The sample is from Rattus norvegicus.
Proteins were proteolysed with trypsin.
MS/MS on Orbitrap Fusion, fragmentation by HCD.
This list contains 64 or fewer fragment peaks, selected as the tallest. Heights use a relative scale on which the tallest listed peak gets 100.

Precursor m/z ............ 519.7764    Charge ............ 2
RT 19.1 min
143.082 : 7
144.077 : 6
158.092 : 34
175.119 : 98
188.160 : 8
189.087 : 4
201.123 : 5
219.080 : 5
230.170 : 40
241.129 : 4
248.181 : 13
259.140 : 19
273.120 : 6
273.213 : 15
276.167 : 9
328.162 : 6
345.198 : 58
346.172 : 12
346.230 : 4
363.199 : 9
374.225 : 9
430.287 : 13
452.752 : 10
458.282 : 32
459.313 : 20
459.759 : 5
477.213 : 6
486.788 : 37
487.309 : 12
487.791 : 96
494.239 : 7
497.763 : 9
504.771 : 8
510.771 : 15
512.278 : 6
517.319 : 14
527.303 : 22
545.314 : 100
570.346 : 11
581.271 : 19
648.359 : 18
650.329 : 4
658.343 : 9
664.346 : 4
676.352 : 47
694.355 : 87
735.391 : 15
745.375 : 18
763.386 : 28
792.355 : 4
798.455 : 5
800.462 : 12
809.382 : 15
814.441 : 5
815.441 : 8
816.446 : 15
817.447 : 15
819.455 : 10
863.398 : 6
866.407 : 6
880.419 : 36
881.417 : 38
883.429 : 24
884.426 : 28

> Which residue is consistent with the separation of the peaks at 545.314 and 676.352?
Between the peaks lies a gap of 131.038, matching methionine (M), for which the residue mass is 131.040.

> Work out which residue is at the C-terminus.
R (arginine).

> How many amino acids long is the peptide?
It has 7 residues.

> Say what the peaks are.
158.092 (y1-NH3+), 175.119 (y1+), 189.087 (ST internal), 201.123 (LS internal), 219.080 (SM internal), 230.170 (whole tag), 259.140 (y2-NH3+), 276.167 (y2+), 345.198 (b1+), 346.172 (y3-NH3+), 363.199 (y3+), 430.287 (a2+), 458.282 (b2+), 477.213 (y4-NH3+), 494.239 (y4+), 510.771 (precursor-H2O++), 517.319 (a3+), 527.303 (b3-H2O+), 545.314 (b3+), 581.271 (y5+), 648.359 (a4+), 658.343 (b4-H2O+), 676.352 (b4+), 694.355 (y6+), 735.391 (a5+), 745.375 (b5-H2O+), 763.386 (b5+)

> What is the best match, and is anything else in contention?
(tmt)-DLSMSTR [near certain]